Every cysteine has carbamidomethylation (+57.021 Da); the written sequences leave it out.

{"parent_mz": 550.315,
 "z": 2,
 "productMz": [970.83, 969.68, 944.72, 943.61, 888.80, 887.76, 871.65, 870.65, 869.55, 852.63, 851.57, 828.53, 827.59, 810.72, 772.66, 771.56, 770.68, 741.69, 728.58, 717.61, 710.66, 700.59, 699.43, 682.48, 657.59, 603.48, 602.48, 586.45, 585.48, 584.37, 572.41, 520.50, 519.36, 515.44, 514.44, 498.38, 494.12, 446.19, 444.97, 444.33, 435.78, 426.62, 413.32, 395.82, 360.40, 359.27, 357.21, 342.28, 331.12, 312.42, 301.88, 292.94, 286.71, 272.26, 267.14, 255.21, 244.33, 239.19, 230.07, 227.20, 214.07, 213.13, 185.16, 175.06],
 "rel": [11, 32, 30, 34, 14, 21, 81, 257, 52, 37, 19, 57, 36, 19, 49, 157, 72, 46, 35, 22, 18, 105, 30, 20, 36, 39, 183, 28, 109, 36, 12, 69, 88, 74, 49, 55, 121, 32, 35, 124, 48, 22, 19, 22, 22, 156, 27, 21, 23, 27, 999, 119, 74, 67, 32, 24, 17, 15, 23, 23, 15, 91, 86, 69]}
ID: IVVADSRSPR
Estimated confidence: 99%
Alternative assignments: none
Mods: none | Elemental formula: C46H82N16O15 | Intensity explained: 72% | Bonds covered: 8 of 9 | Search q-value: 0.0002 | Protein: Small ribosomal subunit protein bS16 (rpsP, P21474) | Residues: 20-29 | Observed mass: 1098.615 Da
Identified fragments:
301.88 y5²⁺
870.65 y8-NH3
602.48 y5
771.56 y7-NH3
359.27 y3
444.33 y8²⁺
494.12 y9²⁺
292.94 y5-H2O²⁺
585.48 b6
213.13 b2
185.16 a2
871.65 y8-NH3+i
515.44 y4
175.06 y1
272.26 y2
828.53 b8
869.55 y8-H2O
772.66 y7-NH3+i
741.69 b7
603.48 y5+i
584.37 y5-H2O
969.68 y9-NH3
699.43 y6-H2O
586.45 b6+i
312.42 b3
255.21 y2-NH3
360.40 y3+i
342.28 y3-NH3
970.83 y9-NH3+i

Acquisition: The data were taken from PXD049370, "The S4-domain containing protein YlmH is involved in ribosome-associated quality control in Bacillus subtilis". Biological source: Bacillus subtilis subsp. subtilis str. 168. Recorded for this sample: strain: 168; material: cells; medium: LB; extract: anti-FLAG affinity pull-down, in-gel tryptic digest. The digest was prepared with trypsin. Spectra were acquired on Q Exactive Plus. Expect fragment mass errors of up to 0.5 m/z.